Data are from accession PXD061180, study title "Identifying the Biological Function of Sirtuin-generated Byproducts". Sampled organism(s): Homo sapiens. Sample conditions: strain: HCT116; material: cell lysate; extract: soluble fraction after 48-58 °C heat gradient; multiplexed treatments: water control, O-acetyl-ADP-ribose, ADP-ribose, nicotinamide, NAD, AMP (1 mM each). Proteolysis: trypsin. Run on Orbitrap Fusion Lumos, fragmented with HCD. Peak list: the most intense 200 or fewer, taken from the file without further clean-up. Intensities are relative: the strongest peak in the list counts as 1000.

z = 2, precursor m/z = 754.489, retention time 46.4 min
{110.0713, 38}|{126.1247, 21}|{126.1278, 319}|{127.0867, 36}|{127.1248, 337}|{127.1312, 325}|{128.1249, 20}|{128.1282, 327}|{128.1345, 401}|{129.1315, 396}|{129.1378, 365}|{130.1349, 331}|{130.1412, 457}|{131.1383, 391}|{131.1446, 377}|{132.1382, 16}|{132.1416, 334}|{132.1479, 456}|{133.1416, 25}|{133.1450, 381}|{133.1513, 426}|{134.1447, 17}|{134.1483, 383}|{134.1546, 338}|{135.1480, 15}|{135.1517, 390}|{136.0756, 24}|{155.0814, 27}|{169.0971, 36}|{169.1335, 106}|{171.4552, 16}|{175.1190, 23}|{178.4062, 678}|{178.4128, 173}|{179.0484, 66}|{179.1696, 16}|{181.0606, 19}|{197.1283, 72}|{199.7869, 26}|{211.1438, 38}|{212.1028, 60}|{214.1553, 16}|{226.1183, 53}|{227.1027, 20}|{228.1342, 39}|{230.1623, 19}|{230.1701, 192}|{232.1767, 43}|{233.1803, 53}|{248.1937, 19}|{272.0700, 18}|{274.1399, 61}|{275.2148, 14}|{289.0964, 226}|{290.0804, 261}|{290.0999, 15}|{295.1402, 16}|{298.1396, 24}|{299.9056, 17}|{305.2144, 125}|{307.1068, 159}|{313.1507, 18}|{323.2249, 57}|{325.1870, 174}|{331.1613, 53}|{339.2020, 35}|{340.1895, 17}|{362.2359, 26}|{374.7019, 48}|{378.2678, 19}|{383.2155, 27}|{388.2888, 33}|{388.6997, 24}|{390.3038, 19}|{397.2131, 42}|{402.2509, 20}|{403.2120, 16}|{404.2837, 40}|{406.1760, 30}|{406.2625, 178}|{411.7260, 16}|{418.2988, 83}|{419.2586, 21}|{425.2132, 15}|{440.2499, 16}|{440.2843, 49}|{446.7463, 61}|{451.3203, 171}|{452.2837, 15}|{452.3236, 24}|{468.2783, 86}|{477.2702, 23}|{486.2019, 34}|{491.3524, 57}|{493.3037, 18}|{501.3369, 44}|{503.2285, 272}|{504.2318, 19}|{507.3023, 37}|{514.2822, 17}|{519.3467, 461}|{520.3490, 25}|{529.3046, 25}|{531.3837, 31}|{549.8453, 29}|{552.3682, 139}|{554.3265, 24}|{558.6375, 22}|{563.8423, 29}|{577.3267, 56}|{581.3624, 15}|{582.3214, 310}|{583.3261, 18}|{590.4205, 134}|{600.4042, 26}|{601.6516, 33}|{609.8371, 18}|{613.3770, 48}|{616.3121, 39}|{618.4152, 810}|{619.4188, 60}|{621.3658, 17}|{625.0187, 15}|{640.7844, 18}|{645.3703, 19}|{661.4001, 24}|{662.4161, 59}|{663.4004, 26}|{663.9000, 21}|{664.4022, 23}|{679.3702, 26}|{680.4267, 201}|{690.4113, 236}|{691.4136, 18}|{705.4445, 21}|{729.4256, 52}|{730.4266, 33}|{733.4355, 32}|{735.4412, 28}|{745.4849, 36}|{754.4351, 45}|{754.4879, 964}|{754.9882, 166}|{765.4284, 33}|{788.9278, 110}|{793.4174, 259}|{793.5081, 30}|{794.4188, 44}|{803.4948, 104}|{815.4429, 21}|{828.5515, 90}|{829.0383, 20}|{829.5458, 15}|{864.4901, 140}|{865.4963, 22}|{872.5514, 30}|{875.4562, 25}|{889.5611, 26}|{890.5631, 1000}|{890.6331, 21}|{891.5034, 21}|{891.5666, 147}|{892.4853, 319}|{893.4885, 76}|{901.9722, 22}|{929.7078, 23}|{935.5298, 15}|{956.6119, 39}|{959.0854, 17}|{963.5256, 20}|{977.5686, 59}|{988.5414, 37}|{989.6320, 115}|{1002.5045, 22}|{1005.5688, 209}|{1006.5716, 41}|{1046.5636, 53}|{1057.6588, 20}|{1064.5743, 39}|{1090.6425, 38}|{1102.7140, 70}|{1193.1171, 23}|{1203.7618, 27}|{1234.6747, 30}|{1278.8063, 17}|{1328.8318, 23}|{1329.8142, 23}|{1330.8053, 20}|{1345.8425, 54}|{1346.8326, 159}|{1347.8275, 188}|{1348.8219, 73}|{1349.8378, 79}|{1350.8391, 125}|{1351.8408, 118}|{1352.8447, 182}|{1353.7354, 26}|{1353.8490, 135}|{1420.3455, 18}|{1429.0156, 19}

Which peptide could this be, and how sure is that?
(tmtpro)-TLVPIQTK(tmtpro) [firm, 99%]

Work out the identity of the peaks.
126.1247 reporter ion
126.1278 reporter ion
127.1248 reporter ion
127.1312 reporter ion
128.1249 reporter ion
128.1282 reporter ion
128.1345 reporter ion
129.1315 reporter ion
129.1378 reporter ion
130.1349 reporter ion
130.1412 reporter ion
131.1383 reporter ion
131.1446 reporter ion
132.1382 reporter ion
132.1416 reporter ion
132.1479 reporter ion
133.1416 reporter ion
133.1450 reporter ion
133.1513 reporter ion
134.1447 reporter ion
134.1483 reporter ion
134.1546 reporter ion
135.1480 reporter ion
135.1517 reporter ion
305.2144 whole tag
339.2020 internal PIQ
378.2678 a1
406.2625 b1
440.2499 internal PIQT
451.3203 y1
452.3236 y1+i
491.3524 a2
501.3369 b2-H2O
519.3467 b2
520.3490 b2+i
552.3682 y2
590.4205 a3
600.4042 b3-H2O
618.4152 b3
619.4188 b3+i
662.4161 y3-H2O
663.4004 y3-NH3
664.4022 y3-NH3+i
680.4267 y3
745.4849 p-H2O^2
754.4879 p^2
754.9882 p^2+i
793.5081 y4
828.5515 b5
872.5514 y5-H2O
890.5631 y5
891.5666 y5+i
956.6119 b6
989.6320 y6
1057.6588 b7
1102.7140 y7

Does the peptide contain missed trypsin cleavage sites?
None.

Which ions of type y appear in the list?
y1, y2, y3, y4, y5, y6 and y7.

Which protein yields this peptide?
Xaa-Pro aminopeptidase 1 (XPNPEP1, Q9NQW7), residues 563 to 570.

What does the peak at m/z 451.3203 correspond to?
Assignment for m/z 451.3203: y1, i.e. the last residue (K), charge 1+.